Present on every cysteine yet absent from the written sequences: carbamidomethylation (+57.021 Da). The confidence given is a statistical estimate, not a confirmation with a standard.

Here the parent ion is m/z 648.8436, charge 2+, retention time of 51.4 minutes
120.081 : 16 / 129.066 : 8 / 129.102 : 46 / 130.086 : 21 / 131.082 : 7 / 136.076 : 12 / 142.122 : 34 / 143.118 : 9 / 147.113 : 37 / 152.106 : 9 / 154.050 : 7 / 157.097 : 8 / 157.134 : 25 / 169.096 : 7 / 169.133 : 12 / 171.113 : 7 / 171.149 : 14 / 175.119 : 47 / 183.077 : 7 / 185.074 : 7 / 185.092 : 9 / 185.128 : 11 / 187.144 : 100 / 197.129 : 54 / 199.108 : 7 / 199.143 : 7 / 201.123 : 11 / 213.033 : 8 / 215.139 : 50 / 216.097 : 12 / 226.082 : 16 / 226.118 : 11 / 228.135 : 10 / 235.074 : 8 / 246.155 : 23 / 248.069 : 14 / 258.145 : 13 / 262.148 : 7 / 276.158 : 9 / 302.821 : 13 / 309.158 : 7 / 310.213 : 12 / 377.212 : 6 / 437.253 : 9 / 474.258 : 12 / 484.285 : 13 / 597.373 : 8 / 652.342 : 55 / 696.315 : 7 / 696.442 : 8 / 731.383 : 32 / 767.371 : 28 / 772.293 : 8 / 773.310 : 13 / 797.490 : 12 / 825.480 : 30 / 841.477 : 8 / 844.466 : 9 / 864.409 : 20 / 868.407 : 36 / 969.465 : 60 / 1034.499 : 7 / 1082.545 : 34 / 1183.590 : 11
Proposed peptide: ITLTTDSQYVR (confidence 99%)
Modifications: none | Theoretical neutral mass: 1295.6721 Da | Explained intensity: 44% | Bond coverage: 8 of 10 | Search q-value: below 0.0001 | Protein: Ribonuclease H (rnhA, B4EUG3) | Neutral mass: 1295.673 Da
Fragment assignments: Imm-Y = 136.08, y1 = 175.12, a2 = 187.14, b2-H2O = 197.13, b2 = 215.14, int SQ = 216.10, b3-H2O = 310.21, y3 = 437.25, y5 = 652.34, y6 = 767.37, y7 = 868.41, y8 = 969.47, y9 = 1082.55, y10 = 1183.59

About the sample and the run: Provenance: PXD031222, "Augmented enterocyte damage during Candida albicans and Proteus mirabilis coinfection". Species listed for the study: Candida albicans and Proteus mirabilis HI4320. Experimental condition: strain: HI4320; medium: KBM cell culture medium; treatment: none (unconditioned medium); time: 5 h. Enzymatic digestion was performed using trypsin. Analysis was carried out on Q Exactive HF.